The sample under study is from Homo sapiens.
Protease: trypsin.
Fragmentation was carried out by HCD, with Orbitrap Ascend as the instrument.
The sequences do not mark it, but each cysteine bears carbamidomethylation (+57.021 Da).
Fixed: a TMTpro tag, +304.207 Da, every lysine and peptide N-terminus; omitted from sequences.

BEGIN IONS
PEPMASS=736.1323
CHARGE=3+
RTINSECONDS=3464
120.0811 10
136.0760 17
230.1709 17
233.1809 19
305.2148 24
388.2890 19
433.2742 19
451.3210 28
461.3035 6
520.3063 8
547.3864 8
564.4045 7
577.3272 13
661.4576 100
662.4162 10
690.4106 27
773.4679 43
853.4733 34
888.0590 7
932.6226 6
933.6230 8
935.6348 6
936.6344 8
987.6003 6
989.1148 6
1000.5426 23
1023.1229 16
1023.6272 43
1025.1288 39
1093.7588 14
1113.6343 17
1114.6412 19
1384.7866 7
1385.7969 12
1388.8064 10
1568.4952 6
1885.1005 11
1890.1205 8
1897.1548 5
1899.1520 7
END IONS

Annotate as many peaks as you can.
imm(F) = 120.0811; imm(Y) = 136.0760; intact tag = 305.2148; b1 = 433.2742; y1 = 451.3210; b2 = 520.3063; y4(2+) = 547.3864; y2 = 564.4045; b3 = 577.3272; y3 = 661.4576; a4 = 662.4162; b4 = 690.4106; b8(2+) = 773.4679; b5 = 853.4733; b6 = 1000.5426; y4 = 1093.7588; b7 = 1113.6343; b7 isotope = 1114.6412

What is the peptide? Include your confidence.
QSGLYFIKPLK
Match confidence: secure, 99%